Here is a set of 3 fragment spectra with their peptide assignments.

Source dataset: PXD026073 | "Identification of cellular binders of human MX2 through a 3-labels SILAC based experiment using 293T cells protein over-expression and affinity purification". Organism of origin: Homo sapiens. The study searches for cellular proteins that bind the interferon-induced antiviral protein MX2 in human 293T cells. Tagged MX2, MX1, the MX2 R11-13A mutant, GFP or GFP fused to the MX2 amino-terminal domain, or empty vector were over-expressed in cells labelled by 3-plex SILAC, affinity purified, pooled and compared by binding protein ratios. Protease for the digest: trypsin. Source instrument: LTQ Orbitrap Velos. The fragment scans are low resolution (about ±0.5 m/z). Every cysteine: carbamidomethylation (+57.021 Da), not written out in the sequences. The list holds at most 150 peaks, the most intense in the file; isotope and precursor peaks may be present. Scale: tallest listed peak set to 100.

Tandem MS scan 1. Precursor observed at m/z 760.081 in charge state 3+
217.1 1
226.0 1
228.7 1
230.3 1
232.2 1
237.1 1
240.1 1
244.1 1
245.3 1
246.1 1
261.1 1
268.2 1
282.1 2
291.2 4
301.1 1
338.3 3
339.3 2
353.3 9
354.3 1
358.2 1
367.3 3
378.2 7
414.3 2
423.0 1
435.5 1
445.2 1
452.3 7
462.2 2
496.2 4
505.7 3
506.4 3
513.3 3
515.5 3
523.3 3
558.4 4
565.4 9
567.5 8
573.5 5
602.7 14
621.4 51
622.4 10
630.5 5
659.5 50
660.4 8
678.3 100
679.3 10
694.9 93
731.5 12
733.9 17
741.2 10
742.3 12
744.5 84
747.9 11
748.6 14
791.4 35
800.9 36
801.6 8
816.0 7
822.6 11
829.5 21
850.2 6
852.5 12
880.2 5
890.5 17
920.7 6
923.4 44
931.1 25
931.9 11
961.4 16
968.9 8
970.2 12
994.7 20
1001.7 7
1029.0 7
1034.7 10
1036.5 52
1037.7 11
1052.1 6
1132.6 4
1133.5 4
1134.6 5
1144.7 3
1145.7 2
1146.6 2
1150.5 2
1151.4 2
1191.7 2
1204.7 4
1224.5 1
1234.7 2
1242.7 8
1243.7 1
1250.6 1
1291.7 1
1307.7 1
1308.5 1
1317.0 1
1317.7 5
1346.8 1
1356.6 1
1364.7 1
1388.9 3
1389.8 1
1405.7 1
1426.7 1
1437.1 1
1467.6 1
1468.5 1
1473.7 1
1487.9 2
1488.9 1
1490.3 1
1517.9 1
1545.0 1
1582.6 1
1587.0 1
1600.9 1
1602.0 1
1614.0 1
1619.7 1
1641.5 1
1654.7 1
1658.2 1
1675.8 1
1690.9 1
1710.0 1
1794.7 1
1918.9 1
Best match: [Delta:H(2)C(2)]-ALGVEQDLALPAIAVIGDQSSGK
Estimated confidence: probable, 85%
Interpreted peaks: y3 (291.2) | y4 (378.2) | y5 (506.4) | y6 (621.4) | y7 (678.3) | y8 (791.4) | y9 (890.5) | y10 (961.4) | y12++ (573.5) | y13 (1242.7) | y21++ (1034.7) | b4 (367.3) | b5 (496.2) | b8 (852.5) | b9 (923.4) | b10 (1036.5) | b11++ (567.5) | b12 (1204.7) | b12++ (602.7) | b13 (1317.7) | b13++ (659.5) | b14 (1388.9) | b14++ (694.9) | b15 (1487.9) | b15++ (744.5) | b16++ (800.9) | b17++ (829.5) | b20++ (994.7) | b11-H2O++ (558.4) | b21-H2O++ (1029.0) | y6 isotope (622.4) | y7 isotope (679.3) | y13 isotope (1243.7) | b14 isotope (1389.8) | b15 isotope (1488.9)

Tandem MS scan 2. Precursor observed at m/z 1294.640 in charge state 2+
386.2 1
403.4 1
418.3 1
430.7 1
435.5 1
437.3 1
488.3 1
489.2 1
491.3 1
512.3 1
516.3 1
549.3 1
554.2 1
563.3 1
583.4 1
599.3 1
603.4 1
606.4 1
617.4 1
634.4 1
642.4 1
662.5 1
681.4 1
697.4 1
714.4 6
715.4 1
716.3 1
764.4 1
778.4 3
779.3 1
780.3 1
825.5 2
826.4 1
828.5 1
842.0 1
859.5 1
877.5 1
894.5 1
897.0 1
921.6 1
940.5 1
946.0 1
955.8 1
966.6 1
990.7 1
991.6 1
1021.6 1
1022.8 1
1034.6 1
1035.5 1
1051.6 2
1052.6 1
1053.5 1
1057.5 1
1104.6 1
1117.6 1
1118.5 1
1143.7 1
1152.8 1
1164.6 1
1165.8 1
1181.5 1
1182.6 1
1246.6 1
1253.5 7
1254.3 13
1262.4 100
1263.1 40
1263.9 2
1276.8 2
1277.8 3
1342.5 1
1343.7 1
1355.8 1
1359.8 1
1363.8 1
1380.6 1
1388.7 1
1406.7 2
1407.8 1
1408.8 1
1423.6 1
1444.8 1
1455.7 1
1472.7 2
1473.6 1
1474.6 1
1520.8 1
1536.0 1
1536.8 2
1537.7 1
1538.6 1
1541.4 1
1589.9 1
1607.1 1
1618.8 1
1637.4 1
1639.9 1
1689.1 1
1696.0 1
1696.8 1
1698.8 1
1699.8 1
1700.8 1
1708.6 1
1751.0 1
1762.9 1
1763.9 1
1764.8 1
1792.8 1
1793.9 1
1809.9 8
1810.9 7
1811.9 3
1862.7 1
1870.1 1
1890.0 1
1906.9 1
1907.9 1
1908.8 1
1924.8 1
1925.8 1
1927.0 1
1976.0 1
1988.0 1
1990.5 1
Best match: RVFIM[Oxidation]DNCEELIPEYLNFIR with an M+1 precursor
Estimated confidence: probable, 90%
Elemental formula: C116H179N29O34S2
Interpreted peaks: y6 (825.5) | y8 (1051.6) | y10 (1277.8) | y14 (1809.9) | b6 (778.4) | b6 isotope (779.3) | y6 isotope (826.4) | y14 isotope (1810.9)

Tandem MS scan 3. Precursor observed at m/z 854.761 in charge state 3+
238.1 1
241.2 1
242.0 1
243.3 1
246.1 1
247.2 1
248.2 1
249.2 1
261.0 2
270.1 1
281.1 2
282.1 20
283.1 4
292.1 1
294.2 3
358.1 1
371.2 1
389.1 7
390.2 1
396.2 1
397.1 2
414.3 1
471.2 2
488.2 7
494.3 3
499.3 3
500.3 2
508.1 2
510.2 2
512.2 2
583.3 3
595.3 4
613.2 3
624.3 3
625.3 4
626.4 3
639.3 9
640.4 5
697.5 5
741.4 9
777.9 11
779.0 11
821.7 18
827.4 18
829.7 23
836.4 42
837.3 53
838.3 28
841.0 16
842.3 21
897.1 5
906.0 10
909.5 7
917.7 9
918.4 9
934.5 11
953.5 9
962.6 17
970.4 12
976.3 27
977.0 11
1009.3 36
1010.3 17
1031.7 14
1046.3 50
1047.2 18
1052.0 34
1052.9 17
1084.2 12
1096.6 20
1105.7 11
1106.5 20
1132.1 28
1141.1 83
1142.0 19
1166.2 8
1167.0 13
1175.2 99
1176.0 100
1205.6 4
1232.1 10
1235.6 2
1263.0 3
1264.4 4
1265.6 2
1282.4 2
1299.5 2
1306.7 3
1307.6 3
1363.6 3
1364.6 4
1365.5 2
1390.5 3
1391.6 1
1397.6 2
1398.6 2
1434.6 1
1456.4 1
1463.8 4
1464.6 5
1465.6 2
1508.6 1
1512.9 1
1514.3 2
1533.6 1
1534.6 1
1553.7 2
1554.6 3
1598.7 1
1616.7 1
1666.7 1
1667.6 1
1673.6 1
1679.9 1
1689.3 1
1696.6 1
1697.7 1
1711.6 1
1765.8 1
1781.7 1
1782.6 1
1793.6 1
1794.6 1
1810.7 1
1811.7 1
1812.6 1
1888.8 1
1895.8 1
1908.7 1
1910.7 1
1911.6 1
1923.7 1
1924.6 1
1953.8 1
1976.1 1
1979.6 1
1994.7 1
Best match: VLGTEDLYDYIDK[Label:13C(6)15N(2)]YNIELDPR[Label:13C(6)15N(4)]
Estimated confidence: confident, 99%
Elemental formula: C103[13C]12H174N20[15N]6O39
Interpreted peaks: y2 (282.1) | y4 (510.2) | y5 (639.3) | y9++ (583.3) | y11++ (697.5) | y13++ (836.4) | y14++ (917.7) | y17++ (1096.6) | y19++ (1176.0) | y20++ (1232.1) | b11 (1282.4) | b12 (1397.6) | b15++ (906.0) | b16++ (962.6) | b19++ (1141.1) | y13-H2O++ (827.4) | b15-H2O++ (897.1) | b16-H2O++ (953.5) | b19-H2O++ (1132.1) | y19-NH3++ or y19-H2O++ (1167.0) | y5 isotope (640.4) | b12 isotope (1398.6)